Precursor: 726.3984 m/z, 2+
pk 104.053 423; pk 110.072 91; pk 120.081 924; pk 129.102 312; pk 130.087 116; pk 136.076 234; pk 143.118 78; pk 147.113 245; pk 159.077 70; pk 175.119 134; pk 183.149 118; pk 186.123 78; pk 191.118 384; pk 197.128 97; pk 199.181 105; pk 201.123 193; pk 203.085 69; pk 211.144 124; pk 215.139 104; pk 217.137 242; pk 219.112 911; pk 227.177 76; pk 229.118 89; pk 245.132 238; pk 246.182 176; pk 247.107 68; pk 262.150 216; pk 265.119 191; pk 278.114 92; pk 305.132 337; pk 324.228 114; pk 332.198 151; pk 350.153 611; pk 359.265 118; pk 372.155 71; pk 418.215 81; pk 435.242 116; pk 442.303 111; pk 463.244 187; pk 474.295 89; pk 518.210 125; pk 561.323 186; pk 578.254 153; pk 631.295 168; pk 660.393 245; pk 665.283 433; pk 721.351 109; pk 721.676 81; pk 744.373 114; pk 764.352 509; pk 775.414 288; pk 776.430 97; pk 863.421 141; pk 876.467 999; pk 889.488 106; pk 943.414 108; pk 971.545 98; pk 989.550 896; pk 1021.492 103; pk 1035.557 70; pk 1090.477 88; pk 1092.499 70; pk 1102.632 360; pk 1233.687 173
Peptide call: FAMLLTDVSDIVK (prob. 90%)
Modified residues: none; Formula: C66H110N14O20S; Theoretical neutral mass: 1450.7742 Da; Explained intensity: 63%; Bond coverage: 11 of 12; Protein: Aspartate--tRNA(Asp/Asn) ligase (aspS, A0ABM5LZS3); Residues: 295-307; Taxon: Bacillus atrophaeus; Neutral mass: 1450.782 Da
Peak identities:
pk 104.053 423 immonium M; pk 110.072 91 none; pk 120.081 924 immonium F; pk 129.102 312 y1-H2O+; pk 130.087 116 y1-NH3+; pk 136.076 234 none; pk 143.118 78 none; pk 147.113 245 y1+; pk 159.077 70 none; pk 175.119 134 none; pk 183.149 118 none; pk 186.123 78 none; pk 191.118 384 a2+; pk 197.128 97 internal LT-H2O; pk 199.181 105 internal LL-CO; pk 201.123 193 internal DI-CO; pk 203.085 69 internal AM; pk 211.144 124 none; pk 215.139 104 internal LT; pk 217.137 242 internal ML-CO; pk 219.112 911 b2+; pk 227.177 76 internal LL; pk 229.118 89 internal DI; pk 245.132 238 internal ML; pk 246.182 176 y2+; pk 247.107 68 none; pk 262.150 216 none; pk 265.119 191 none; pk 278.114 92 none; pk 305.132 337 none; pk 324.228 114 none; pk 332.198 151 none; pk 350.153 611 b3+; pk 359.265 118 y3+; pk 372.155 71 none; pk 418.215 81 none; pk 435.242 116 none; pk 442.303 111 none; pk 463.244 187 none; pk 474.295 89 y4+; pk 518.210 125 none; pk 561.323 186 y5+; pk 578.254 153 none; pk 631.295 168 none; pk 660.393 245 y6+; pk 665.283 433 none; pk 721.351 109 none; pk 721.676 81 none; pk 744.373 114 none; pk 764.352 509 none; pk 775.414 288 y7+; pk 776.430 97 none; pk 863.421 141 none; pk 876.467 999 y8+; pk 889.488 106 none; pk 943.414 108 none; pk 971.545 98 y9-H2O+; pk 989.550 896 y9+; pk 1021.492 103 none; pk 1035.557 70 none; pk 1090.477 88 none; pk 1092.499 70 none; pk 1102.632 360 y10+; pk 1233.687 173 y11+

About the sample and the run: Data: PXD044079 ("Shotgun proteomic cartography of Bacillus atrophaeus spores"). The sample is from Bacillus atrophaeus ATCC 9372. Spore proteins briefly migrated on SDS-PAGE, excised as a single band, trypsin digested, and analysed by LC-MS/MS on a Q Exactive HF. Conditions of this sample: strain: ATCC 9372; material: spores; extract: SDS-PAGE single band, trypsin digest. Digestion of the proteins employed trypsin. Analysis was carried out on Q Exactive HF.